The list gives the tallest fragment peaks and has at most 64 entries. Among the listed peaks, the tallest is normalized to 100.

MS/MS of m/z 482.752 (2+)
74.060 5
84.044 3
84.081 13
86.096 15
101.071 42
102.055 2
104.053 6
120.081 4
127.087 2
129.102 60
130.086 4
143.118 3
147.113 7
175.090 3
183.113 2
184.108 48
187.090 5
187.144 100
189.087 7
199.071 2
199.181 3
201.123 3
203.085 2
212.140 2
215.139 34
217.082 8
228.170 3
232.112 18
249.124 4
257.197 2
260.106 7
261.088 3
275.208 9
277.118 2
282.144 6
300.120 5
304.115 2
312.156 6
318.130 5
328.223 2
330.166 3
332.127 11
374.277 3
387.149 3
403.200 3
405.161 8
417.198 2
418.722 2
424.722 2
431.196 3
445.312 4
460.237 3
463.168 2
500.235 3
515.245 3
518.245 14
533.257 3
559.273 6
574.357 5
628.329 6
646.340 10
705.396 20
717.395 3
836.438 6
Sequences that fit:
1. [Carbamidomethyl]-AMMEAVKK	likely, 75%
2. something unlisted	unlikely, 25%
Identified fragments: 84.044 is Imm-E-H2O, 84.081 is Imm-K-NH3, 101.071 is a(1), 102.055 is Imm-E, 104.053 is Imm-M, 129.102 is y(1)-H2O, 130.086 is y(1)-NH3, 147.113 is y(1), 232.112 is a(2), 257.197 is y(2)-H2O, 260.106 is b(2), 275.208 is y(2), 332.127 is int MEA, 374.277 is y(3), 418.722 is y(7)^2, 431.196 is int MEAV, 445.312 is y(4), 463.168 is int MMEA, 574.357 is y(5), 705.396 is y(6), 836.438 is y(7)

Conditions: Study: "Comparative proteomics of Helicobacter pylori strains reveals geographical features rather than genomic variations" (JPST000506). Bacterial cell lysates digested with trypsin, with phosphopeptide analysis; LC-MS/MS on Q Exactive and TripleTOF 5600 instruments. Digestion protease: trypsin.